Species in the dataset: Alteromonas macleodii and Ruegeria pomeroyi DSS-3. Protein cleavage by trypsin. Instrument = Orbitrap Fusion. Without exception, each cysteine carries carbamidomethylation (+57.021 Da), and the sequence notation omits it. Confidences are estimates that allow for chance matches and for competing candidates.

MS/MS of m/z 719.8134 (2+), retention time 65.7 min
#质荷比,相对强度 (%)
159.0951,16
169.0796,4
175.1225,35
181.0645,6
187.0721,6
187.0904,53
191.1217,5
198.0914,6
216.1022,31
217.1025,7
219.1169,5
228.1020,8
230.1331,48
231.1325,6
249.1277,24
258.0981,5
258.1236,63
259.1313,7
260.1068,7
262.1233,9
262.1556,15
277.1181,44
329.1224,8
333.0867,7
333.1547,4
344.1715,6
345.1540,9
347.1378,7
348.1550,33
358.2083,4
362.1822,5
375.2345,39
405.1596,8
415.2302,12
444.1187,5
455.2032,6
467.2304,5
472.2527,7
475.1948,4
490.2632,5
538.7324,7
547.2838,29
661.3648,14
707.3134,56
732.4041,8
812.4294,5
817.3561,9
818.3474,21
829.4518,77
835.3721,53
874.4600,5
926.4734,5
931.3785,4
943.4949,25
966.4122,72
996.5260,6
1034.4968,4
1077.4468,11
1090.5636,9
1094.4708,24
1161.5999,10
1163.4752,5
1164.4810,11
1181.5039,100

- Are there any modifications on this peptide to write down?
  Negative.

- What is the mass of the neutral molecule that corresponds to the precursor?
  1437.612 Da, the result of (m/z minus 1.00728) times 2.

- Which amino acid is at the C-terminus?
  The residue is arginine (R).

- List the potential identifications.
  AWSQMQCGDLSR
Assignment confidence: high, 99%

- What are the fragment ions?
  258.1236 = b2, 260.1068 = int. QM, 333.0867 = int. CGD, 345.1540 = b3, 347.1378 = int. SQM, 358.2083 = y3-NH3, 375.2345 = y3, 455.2032 = b4-H2O, 472.2527 = y4-H2O, 475.1948 = y8-NH3^2+, 490.2632 = y4, 538.7324 = y9-H2O^2+, 547.2838 = y5, 707.3134 = y6, 817.3561 = y7-H2O, 818.3474 = y7-NH3, 835.3721 = y7, 966.4122 = y8, 1077.4468 = y9-NH3, 1094.4708 = y9, 1164.4810 = y10-NH3, 1181.5039 = y10
Further peaks fit a co-eluting peptide: FEAFNPAGSVKDR (2+, m/z 719.36): 277.1181 = b2, 348.1550 = b3, 661.3648 = y6, 732.4041 = y7, 829.4518 = y8, 943.4949 = y9, 1090.5636 = y10, 1161.5999 = y11